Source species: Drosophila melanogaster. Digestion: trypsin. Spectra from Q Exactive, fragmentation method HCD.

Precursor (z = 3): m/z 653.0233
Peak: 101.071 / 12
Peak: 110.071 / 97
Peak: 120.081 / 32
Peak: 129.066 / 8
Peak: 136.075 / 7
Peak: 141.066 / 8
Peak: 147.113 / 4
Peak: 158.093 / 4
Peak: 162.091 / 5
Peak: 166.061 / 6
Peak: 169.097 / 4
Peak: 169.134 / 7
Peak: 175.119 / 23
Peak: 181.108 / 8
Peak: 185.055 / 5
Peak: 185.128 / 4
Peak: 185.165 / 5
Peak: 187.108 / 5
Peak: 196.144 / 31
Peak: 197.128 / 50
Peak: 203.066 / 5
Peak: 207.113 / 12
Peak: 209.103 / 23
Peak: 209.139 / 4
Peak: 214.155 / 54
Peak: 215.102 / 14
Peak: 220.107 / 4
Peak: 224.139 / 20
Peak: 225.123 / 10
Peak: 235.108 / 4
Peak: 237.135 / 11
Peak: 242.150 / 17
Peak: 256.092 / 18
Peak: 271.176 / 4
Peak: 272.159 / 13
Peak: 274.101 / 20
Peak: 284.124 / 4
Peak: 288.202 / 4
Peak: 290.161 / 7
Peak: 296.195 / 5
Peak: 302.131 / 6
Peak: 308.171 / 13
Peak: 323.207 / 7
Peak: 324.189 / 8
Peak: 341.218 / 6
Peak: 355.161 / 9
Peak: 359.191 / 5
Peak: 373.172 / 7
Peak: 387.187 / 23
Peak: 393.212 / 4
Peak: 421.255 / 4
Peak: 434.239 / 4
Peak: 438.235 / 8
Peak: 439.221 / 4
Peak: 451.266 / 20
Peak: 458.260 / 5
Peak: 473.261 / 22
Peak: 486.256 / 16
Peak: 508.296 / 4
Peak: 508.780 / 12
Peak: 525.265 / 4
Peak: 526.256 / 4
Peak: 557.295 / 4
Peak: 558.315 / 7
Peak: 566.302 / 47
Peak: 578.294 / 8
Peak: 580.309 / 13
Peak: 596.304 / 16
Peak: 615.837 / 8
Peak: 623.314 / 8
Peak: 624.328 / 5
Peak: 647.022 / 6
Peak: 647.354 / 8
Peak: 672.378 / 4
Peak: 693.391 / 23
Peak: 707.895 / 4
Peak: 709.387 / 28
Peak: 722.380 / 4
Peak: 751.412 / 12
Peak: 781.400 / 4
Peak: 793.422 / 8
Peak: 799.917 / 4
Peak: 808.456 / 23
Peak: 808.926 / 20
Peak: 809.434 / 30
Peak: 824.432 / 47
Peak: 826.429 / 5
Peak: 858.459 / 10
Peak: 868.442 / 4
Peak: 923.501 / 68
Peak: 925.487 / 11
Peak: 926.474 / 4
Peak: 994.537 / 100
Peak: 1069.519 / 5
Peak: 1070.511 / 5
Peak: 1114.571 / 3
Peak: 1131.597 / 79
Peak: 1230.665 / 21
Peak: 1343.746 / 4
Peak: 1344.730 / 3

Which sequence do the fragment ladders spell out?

The neutral mass calculated from the precursor m/z 653.0233 and charge 3+ is 1956.048 Da.

y series, read from the C-terminus, beginning at water plus a proton (19.018):
y1 175.119: +156.101 = R
y2 288.202: +113.083 = L/I
y3 451.266: +163.064 = Y
y4 580.309: +129.043 = E
y5 693.391: +113.082 = L/I
y6 824.432: +131.041 = M
y7 923.501: +99.069 = V
y8 994.537: +71.036 = A
y9 1131.597: +137.060 = H
y10 1230.665: +99.068 = V
y11 1343.746: +113.081 = L/I
Last y -> MH+ (whole peptide): 613.31 = a gap, left open

Series: b; read from: N-terminus; start: a proton (1.007):
b2 242.150: +241.143 = a gap consistent with L/I + Q
b3 341.218: +99.068 = V

Given the precursor mass, the b ion at 341.218 and the y ion at 1343.746 break bonds that are 273.10 apart: a gap consistent with S + W

From these steps alone: <241.143>V<273.10>LVHAVMLEYLR. Leu and Ile weigh the same, so both are written L.

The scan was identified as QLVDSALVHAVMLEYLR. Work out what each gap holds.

- QL: calculated 241.143, observed 241.143
- DSA: calculated 273.096, observed 273.10
Calculated mass 1956.050 Da; observed 1956.048 Da.

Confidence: confident
Assignments:
101.07 a1
110.07 H immonium
136.08 Y immonium
158.09 y1-NH3
175.12 y1
181.11 internal-HA-CO
185.06 internal-DS-H2O
185.13 internal-AL
187.11 internal-VD-CO
203.07 internal-DS
209.10 internal-HA
209.14 internal-VH-CO
214.16 a2
215.10 internal-VD
224.14 b2-H2O
225.12 b2-NH3
237.14 internal-VH
242.15 b2
256.09 internal-DSA-H2O
271.18 y2-NH3
272.16 internal-SAL
274.10 internal-DSA
288.20 y2
308.17 internal-VHA
323.21 b3-H2O
324.19 b3-NH3
341.22 b3
373.17 internal-VDSA
387.19 internal-DSAL
421.26 internal-ALVH
434.24 y3-NH3
438.24 b4-H2O
439.22 b4-NH3
451.27 y3
473.26 b9-H2O++
508.78 b10-H2O++
525.27 b5-H2O
557.30 y9-H2O++
558.32 b11-H2O++
566.30 y9++
580.31 y4
596.30 b6-H2O
615.84 y10++
624.33 b12-NH3++
647.02 precursor-H2O+++
647.35 precursor-NH3+++
672.38 y11++
693.39 y5
707.90 y12++
709.39 b7-H2O
751.41 y13++
799.92 y14-H2O++
808.46 b8-H2O
808.93 y14++
809.43 b8-NH3
824.43 y6
826.43 b15-H2O++
858.46 y15++
923.50 y7
994.54 y8
1114.57 y9-NH3
1131.60 y9
1230.67 y10
1343.75 y11